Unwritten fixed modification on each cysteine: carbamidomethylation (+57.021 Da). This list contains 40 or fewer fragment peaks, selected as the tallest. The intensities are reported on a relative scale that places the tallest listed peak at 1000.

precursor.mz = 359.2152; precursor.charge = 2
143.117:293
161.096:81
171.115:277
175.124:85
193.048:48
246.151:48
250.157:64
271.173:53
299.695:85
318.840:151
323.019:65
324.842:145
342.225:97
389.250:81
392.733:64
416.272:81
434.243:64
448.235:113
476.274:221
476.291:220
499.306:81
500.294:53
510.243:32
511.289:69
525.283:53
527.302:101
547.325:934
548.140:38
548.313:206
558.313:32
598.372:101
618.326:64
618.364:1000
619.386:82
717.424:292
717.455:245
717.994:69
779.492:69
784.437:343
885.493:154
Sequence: VAASTLR 98%
Precursor mass error: -3.1 ppm
Matched intensity: 44%
Backbone bonds with an ion: 4 of 6
Protein: Large ribosomal subunit protein bL28 (rpmB, P66142)
Location: 50-56
Species: Helicobacter pylori
Precursor neutral mass: 716.416 Da
Explained peaks:
mz,ion
143.117,a2
171.115,b2
175.124,y1
476.291,y4
547.325,y5
618.364,y6

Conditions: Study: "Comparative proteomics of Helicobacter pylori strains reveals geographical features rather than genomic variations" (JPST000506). Conditions of this sample: organism: Helicobacter pylori. The proteins were cleaved with trypsin.